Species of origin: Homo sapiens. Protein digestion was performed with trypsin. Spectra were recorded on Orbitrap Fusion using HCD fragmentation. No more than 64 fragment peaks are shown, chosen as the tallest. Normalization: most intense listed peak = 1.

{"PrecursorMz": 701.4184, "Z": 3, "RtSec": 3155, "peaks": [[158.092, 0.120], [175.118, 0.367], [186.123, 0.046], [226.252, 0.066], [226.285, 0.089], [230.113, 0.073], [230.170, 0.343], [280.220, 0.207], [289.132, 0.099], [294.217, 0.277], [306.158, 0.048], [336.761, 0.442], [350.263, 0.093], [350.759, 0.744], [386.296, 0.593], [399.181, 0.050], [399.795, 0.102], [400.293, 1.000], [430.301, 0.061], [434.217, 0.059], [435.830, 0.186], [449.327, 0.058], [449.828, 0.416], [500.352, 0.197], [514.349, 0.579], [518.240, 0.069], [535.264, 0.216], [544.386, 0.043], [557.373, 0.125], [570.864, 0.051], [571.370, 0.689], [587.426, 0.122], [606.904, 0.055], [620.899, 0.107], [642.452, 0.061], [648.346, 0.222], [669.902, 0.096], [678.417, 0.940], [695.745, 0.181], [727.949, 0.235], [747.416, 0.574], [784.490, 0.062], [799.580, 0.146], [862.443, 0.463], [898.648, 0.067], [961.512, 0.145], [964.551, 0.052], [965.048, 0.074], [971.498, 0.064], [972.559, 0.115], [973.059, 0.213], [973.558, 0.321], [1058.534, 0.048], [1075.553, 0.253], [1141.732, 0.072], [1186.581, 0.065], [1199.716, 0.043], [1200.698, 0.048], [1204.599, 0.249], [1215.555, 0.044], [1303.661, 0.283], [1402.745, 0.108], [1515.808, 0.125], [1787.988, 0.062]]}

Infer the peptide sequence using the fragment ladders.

The 3+ precursor ion, m/z 701.4184, has neutral mass 2101.233 Da.

y ions read from the C-terminal end; the starting point is water plus a proton (19.018):
y1 175.118: +156.100 = R
y2 306.158: +131.040 = M
y3 434.217: +128.059 = Q
y4 535.264: +101.047 = T
y5 648.346: +113.082 = L/I
y6 747.416: +99.070 = V
y7 862.443: +115.027 = D
y8 961.512: +99.069 = V
y9 1075.553: +114.041 = N
y10 1204.599: +129.046 = E
y11 1303.661: +99.062 = V
y12 1402.745: +99.084 = V
Whole peptide (MH+) minus the last y ion: 699.50 = a gap (could be K(+229.16) + L/I, after taking off the terminal +229.16, in either order)

Beginning at a proton (1.007), read the b ions from the N-terminus:
b1 587.426: +586.419 = K(+229.16) with the terminal +229.16
b3 799.580: +212.154 = a gap (could be L/I + V, in either order)
b4 898.648: +99.068 = V
b6 1141.732: +243.084 = a gap (could be D + Q, or E + N, or G + W, in either order)

The complement of y 1402.745 lies 113.08 from b 587.426: L/I

Calculated mass 2101.233 Da; matched peptide (tmt)-K(tmt)LVVENVDVLTQMR. Telling L from I takes more than these masses.

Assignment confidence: 99%
Labelled peaks:
158.092 → y1-NH3
175.118 → y1
230.113 → internal TQ
230.170 → cleaved tag
289.132 → y2-NH3
294.217 → b1^2+
306.158 → y2
350.759 → b2^2+
400.293 → b3^2+
434.217 → y3
449.828 → b4^2+
514.349 → b5^2+
518.240 → y4-NH3
535.264 → y4
571.370 → b6^2+
587.426 → b1
620.899 → b7^2+
648.346 → y5
669.902 → b8-NH3^2+
678.417 → b8^2+
695.745 → p-NH3^3+
727.949 → b9^2+
747.416 → y6
784.490 → b10^2+
799.580 → b3
862.443 → y7
898.648 → b4
961.512 → y8
1058.534 → y9-NH3
1075.553 → y9
1141.732 → b6
1186.581 → y10-H2O
1204.599 → y10
1303.661 → y11
1402.745 → y12
1515.808 → y13